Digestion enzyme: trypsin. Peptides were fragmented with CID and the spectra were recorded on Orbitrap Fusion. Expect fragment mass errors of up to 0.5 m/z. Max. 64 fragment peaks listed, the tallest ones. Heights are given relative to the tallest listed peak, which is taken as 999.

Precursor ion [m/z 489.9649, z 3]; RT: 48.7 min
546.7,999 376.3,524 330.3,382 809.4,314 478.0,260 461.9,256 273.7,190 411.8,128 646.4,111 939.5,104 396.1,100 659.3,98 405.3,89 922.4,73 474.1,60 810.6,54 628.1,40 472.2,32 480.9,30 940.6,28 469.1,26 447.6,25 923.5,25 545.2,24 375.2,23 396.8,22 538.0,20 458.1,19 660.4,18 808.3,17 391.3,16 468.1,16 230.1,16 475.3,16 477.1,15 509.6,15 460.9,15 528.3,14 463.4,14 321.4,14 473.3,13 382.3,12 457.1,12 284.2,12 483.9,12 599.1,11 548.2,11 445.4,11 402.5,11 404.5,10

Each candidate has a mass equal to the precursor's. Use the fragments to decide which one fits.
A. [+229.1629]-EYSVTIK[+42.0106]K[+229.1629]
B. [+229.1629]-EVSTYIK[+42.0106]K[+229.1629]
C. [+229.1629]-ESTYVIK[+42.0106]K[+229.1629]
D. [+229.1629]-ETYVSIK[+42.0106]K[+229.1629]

Candidate B: [+229.1629]-EVSTYIK[+42.0106]K[+229.1629].

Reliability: 0.99
Assigned peaks:
273.7 → y2^2+
330.3 → y3^2+
376.3 → y1
396.1 → b5-18^2+
405.3 → b5^2+
411.8 → y4^2+
461.9 → b6^2+
545.2 → b3
646.4 → b4
659.3 → y3
660.4 → y3 M+1
809.4 → b5
810.6 → b5 M+1
922.4 → b6